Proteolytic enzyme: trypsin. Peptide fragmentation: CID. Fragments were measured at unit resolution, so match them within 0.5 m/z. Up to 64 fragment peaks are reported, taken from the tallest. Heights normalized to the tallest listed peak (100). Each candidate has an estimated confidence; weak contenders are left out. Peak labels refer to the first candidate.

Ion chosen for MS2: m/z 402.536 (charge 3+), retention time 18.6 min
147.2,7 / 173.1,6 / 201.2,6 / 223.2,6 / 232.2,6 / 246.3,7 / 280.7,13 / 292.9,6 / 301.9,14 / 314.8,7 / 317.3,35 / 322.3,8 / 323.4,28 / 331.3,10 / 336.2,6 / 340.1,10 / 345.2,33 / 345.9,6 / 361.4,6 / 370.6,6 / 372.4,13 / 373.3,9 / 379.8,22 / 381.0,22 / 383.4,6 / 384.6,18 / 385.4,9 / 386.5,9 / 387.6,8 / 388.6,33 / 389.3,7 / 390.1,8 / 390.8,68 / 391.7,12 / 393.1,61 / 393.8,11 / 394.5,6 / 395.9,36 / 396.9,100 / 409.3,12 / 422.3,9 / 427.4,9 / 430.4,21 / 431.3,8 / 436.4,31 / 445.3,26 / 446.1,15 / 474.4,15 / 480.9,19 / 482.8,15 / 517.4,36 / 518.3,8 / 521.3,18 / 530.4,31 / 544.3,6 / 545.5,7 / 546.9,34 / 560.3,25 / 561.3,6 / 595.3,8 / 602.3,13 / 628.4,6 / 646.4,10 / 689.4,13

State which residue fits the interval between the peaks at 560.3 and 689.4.
The spacing comes out at 129.1. That corresponds to glutamate (E), residue mass 129.0.

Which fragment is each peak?
147.2 (y1 +K), 246.3 (y2 +V), 317.3 (y3 +A), 430.4 (y4 +I), 517.4 (y5 +S), 646.4 (y6 +E), 223.2 (b4 2+), 560.3 (b5 +D), 280.7 (b5 2+), 689.4 (b6 +E), 345.2 (b6 2+), 388.6 (b7 2+ +S), 480.9 (b9 2+ +IA), 530.4 (b10 2+ +V), 628.4 (y6-H2O), 379.8 (b7-H2O 2+), 521.3 (b10-H2O 2+), 436.4 (b8-H2O 2+ or y9-H2O 2+), 396.9 (parent-H2O 3+), 431.3 (y4 isotope), 518.3 (y5 isotope), 561.3 (b5 isotope)

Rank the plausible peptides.
RC[+57.0215]AGDESIAVK
Probability correct: 99%

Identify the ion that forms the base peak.
The peak at m/z 396.9 is assigned to parent-H2O 3+, which represents the whole peptide after loss of water.

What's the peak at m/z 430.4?
m/z 430.4 is assigned as y4, that is, the last 4 residues (IAVK), charge 1+.

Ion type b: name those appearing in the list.
b4, b5, b6, b7, b9 and b10.